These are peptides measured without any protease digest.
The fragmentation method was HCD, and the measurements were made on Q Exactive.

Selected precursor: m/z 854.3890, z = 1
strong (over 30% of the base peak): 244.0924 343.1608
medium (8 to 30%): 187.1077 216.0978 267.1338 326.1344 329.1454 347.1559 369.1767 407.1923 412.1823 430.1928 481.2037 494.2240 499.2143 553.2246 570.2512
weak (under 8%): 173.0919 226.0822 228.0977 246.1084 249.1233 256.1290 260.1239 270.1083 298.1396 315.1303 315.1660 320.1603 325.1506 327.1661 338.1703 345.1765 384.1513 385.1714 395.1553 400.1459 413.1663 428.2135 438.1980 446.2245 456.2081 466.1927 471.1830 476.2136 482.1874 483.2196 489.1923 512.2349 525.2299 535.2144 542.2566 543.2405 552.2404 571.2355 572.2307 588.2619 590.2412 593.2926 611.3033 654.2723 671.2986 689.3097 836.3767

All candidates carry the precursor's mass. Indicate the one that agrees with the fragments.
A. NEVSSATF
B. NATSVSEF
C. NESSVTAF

A. Totals of matched b and y ions: 9 for A, 1 for B and 4 for C.

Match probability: 0.99
Assigned peaks: 244.0924 = b2; 343.1608 = b3; 430.1928 = b4; 267.1338 = y2; 347.1559 = int(SSAT); 494.2240 = y5-H2O; 570.2512 = b6-H2O; 216.0978 = a2; 499.2143 = b5-H2O; 412.1823 = b4-H2O; 407.1923 = y4-H2O; 187.1077 = int(VS); 588.2619 = b6; 836.3767 = prec-H2O; 320.1603 = y3-H2O; 413.1663 = b4-NH3; 593.2926 = y6-H2O; 689.3097 = b7; 315.1660 = a3; 228.0977 = int(SSA-H2O); 671.2986 = b7-H2O; 512.2349 = y5; 173.0919 = int(AT); 260.1239 = int(SAT); 246.1084 = int(SSA); 571.2355 = b6-NH3; 249.1233 = y2-H2O; 611.3033 = y6; 345.1765 = int(VSSA); 338.1703 = y3